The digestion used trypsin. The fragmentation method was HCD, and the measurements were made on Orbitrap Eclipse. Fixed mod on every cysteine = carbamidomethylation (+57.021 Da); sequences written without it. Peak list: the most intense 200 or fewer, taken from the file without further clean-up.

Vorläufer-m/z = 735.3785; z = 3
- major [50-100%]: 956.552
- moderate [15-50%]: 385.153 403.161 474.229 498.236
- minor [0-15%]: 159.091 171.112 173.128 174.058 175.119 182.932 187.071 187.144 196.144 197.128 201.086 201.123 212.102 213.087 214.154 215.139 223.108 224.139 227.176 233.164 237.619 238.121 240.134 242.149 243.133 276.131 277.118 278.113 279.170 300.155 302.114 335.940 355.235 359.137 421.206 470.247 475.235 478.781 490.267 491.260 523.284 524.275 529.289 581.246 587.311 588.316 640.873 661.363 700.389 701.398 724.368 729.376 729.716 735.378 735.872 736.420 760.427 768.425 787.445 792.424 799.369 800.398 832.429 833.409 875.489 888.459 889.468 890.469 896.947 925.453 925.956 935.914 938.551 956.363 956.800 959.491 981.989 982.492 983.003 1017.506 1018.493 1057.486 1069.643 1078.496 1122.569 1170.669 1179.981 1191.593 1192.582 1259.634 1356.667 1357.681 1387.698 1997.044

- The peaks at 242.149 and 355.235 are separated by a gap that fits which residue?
  Subtraction gives 113.086, which matches the residue mass of leucine or isoleucine (L/I) (113.084).

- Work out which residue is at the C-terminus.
  R, arginine.

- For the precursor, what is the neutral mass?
  It is 2203.114 Da, since (m/z − 1.00728) × 3 gives that value.

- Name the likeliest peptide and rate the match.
  - QLLGEFEKELEGMLLPSDR, firm

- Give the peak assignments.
  175.119,y1
214.154,a2
224.139,b2-H2O
237.619,y4^2
242.149,b2
300.155,internal-LGE
355.235,b3
474.229,y4
475.235,y4+i
523.284,b5-H2O
524.275,b5-NH3
587.311,y5
588.316,y5+i
700.389,y6
701.398,y6+i
729.376,precursor-H2O^3
729.716,precursor-H2O^3+i
735.378,precursor^3
800.398,b7-NH3
832.429,y14^2
888.459,y8
889.468,y8+i
890.469,y8+2i
896.947,y15^2
925.453,y16^2
925.956,y16^2+i
981.989,y17^2
982.492,y17^2+i
1017.506,y9
1259.634,y11
1356.667,b12-NH3
1357.681,b12-NH3+i
1387.698,y12